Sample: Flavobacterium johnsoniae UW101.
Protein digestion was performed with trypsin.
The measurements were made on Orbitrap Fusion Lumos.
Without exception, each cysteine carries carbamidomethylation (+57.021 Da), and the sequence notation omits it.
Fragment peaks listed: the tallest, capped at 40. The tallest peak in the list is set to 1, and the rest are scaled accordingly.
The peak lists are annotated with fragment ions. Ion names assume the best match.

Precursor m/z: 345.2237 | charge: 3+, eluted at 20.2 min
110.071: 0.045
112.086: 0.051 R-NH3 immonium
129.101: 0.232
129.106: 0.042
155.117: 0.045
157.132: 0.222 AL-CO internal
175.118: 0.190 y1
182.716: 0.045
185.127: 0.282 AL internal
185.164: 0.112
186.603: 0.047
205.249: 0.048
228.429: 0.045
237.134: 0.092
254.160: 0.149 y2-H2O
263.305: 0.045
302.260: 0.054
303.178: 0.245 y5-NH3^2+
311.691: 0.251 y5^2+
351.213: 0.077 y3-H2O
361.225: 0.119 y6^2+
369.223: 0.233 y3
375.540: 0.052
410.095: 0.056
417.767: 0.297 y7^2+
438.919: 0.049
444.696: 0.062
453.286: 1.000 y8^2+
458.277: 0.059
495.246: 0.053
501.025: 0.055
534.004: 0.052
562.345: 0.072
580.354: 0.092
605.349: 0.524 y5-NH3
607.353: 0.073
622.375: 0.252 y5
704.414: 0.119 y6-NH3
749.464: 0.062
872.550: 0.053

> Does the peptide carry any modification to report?
No, there is none to report.

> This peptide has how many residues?
9 residues.

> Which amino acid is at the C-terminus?
The residue is arginine (R).

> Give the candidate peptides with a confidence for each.
- KALVPRPPR	99%

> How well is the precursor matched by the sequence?
The deviation from the calculated m/z of 345.2258 is -6.1 ppm.

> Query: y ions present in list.
y1, y3, y5, y6, y7 and y8.